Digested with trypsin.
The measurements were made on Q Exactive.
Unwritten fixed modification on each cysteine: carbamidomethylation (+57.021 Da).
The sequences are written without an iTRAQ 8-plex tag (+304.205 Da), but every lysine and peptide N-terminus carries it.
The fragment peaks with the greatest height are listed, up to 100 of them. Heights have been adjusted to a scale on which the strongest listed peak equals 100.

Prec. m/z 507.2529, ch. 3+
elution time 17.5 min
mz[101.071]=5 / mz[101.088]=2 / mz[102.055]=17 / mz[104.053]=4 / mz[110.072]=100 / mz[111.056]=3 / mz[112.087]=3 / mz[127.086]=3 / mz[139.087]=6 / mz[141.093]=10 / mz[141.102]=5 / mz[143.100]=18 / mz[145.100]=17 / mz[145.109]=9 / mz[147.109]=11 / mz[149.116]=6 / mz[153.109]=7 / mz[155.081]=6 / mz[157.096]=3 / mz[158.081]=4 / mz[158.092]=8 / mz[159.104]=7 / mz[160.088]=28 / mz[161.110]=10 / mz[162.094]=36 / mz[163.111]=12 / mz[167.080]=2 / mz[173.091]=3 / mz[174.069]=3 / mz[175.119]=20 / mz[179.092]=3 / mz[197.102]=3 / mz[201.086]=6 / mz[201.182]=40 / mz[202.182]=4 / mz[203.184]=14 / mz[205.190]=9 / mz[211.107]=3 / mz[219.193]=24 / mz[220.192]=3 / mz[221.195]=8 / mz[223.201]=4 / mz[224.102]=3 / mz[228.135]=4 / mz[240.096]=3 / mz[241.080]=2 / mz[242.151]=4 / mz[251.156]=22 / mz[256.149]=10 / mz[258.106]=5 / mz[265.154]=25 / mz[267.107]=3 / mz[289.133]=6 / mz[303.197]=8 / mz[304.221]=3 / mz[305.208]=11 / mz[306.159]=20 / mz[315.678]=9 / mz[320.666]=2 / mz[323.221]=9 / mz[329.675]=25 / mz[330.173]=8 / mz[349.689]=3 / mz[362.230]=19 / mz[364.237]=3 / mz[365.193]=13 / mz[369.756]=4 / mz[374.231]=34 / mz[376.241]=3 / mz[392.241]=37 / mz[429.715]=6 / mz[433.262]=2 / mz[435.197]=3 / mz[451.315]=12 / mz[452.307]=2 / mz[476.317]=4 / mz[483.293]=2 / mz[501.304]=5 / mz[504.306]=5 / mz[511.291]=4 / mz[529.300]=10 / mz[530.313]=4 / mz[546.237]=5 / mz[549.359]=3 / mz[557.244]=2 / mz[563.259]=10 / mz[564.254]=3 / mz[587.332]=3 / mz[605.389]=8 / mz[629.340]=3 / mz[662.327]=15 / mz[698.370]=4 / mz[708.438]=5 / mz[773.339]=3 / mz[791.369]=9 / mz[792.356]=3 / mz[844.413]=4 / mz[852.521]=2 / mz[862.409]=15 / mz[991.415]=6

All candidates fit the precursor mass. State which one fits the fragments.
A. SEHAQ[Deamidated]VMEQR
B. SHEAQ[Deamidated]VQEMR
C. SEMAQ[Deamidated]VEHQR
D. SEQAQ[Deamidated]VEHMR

Pick B, SHEAQ[Deamidated]VQEMR. Matched b and y ions per candidate: 9 for A, 13 for B, 2 for C and 3 for D.

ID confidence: almost certain, 99%
Annotated peaks:
- y1, 175.119
- y2, 306.159
- y3, 435.197
- y4, 563.259
- y5, 662.327
- y6, 791.369
- y7, 862.409
- b1, 392.241
- b2, 529.300
- b2(2+), 265.154
- b3(2+), 329.675
- b4(2+), 365.193
- b5(2+), 429.715
- y1-NH3, 158.092
- y2-NH3, 289.133
- y4-NH3, 546.237
- b2-H2O, 511.291
- b2-H2O(2+), 256.149
- b3-H2O(2+), 320.666
- a2, 501.304
- Imm-Q, 101.071
- Imm-E, 102.055
- Imm-M, 104.053
- Imm-H, 110.072
- Imm-R-NH3, 112.087